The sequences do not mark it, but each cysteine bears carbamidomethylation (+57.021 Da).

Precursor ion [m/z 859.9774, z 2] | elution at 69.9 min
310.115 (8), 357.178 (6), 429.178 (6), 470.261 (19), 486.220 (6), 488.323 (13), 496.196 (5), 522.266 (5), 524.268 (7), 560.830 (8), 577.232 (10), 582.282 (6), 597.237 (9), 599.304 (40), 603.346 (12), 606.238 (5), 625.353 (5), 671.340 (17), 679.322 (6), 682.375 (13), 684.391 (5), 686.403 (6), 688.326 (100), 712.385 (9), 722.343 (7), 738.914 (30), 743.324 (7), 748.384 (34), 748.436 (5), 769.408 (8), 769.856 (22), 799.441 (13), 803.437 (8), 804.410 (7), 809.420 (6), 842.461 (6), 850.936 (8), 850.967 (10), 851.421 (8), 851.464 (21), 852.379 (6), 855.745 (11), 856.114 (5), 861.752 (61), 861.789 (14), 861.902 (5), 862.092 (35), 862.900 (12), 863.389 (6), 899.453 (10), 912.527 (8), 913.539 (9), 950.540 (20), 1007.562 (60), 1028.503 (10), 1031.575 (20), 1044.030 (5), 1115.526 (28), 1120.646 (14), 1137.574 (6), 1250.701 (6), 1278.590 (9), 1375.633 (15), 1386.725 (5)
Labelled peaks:
* 488.323 = y4
* 603.346 = y5 +D
* 950.540 = y8 +PHI
* 1007.562 = y9 +G
* 1120.646 = y10 +I
* 560.830 = y10^2
* 625.353 = y11^2 +E
* 682.375 = y12^2 +N
* 738.914 = y13^2 +L
* 803.437 = y14^2 +E
* 470.261 = b4
* 599.304 = b5 +E
* 712.385 = b6 +I
* 769.408 = b7 +G
* 582.282 = b5-NH3
* 684.391 = a6
* 850.967 = prec-H2O^2
* 851.464 = prec-NH3^2
* 357.178 = int ELN
* 486.220 = int ELNE
Ranking:
- IELNEIGPHIDLTVR: almost certain
Mods: none | Chemical formula: C76H127N21O24 | Theoretical neutral mass: 1717.9363 Da | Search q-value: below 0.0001

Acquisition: Source organism: Adineta vaga. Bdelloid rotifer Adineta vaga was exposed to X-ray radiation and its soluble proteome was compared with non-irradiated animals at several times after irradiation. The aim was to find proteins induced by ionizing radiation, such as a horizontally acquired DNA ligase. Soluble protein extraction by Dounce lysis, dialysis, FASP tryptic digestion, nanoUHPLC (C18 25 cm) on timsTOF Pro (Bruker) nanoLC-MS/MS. The digestion used trypsin. These spectra were measured on timsTOF Pro.